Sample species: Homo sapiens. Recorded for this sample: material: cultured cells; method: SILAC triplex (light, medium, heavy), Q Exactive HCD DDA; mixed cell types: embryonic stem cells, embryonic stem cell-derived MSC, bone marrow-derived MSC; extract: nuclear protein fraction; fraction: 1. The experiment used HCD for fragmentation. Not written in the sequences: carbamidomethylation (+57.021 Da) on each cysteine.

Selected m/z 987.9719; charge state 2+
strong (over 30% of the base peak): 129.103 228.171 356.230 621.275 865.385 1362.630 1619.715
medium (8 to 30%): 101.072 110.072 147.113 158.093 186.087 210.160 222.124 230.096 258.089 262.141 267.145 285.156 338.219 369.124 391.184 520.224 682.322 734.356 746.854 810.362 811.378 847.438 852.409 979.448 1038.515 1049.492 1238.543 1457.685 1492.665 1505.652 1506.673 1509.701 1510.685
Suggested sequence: VKQPCPSESDIITEEDK
Conf.: 99%
PTMs: only the fixed ones | Chemical formula: C82H135N21O33S | Monoisotopic mass: 1973.9252 Da | Backbone bonds with an ion: 11 of 16 | Precursor neutral mass: 1973.929 Da | Stretches of unproven order: V1-K2, P4-C5, P6-E8, S9-D10
Ion assignments: 147.113 (y1) | 262.141 (y2) | 391.184 (y3) | 520.224 (y4) | 621.275 (y5) | 734.356 (y6) | 847.438 (y7) | 1049.492 (y9) | 1362.630 (y12) | 1619.715 (y14) | 810.362 (y14²⁺) | 228.171 (b2) | 356.230 (b3) | 129.103 (y1-H2O) | 1505.652 (y13-NH3) | 865.385 (y15-H2O²⁺) | 210.160 (b2-H2O) | 338.219 (b3-H2O) | 979.448 (prec-NH3²⁺) | 230.096 (internal-PC-CO) | 258.089 (internal-PC) | 101.072 (imm Q)